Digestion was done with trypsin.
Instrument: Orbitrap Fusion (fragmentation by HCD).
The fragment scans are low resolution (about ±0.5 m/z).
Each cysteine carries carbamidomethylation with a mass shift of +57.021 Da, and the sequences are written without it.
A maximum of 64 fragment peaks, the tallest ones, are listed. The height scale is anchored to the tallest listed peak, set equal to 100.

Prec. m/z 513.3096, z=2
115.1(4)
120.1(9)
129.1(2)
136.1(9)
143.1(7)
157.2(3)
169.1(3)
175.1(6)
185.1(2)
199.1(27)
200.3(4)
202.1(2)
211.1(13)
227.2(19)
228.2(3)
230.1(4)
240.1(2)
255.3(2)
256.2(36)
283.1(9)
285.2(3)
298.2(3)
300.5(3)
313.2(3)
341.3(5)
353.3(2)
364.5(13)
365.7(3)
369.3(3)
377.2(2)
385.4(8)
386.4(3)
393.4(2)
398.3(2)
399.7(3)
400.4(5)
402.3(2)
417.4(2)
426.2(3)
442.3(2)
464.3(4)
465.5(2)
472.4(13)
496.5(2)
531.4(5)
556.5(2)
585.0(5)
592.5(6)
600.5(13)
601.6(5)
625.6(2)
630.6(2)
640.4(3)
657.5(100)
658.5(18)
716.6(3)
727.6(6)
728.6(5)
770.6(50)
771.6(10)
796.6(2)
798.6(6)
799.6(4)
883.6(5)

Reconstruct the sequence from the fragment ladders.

A neutral mass of 1024.605 Da follows from the precursor at m/z 513.3096 with charge 2+.

y ions read from the C-terminal end; the starting point is water plus a proton (19.018):
y1 175.1: +156.1 = R
y3 385.4: +210.3 = possibly L/I + P
y4 472.4: +87.0 = S
y5 600.5: +128.1 = K/Q
y6 657.5: +57.0 = G
y7 770.6: +113.1 = L/I
y8 883.6: +113.0 = L/I
Taking the last y ion from MH+ leaves 142.0 = a gap consistent with A + A

b series, N-terminal end first, starting from the mass of a proton (1.007):
b2 143.1: +142.1 = a gap consistent with A + A
b3 256.2: +113.1 = L/I
b4 369.3: +113.1 = L/I
b5 426.2: +56.9 = G

These steps get as far as [142.1 Da]LLG(K/Q)S[210.3 Da]R, leaving the gaps open. Mass does not tell L from I, so L stands for either.

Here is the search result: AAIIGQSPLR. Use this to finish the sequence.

142.1: AA, 142.074 by calculation
210.3: PL, 210.137 by calculation
Peptide mass: 1024.603 Da (calculated).

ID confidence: 99%
Ion assignments:
657.5 y6
770.6 y7
256.2 b3
658.5 y6 13C
472.4 y4
600.5 y5
771.6 y7 13C
385.4 y3
143.1 b2
175.1 y1
601.6 y5 13C
341.3 a4
883.6 y8
115.1 a2
369.3 b4
157.2 y1-H2O
640.4 y6-NH3
426.2 b5
386.4 y3 13C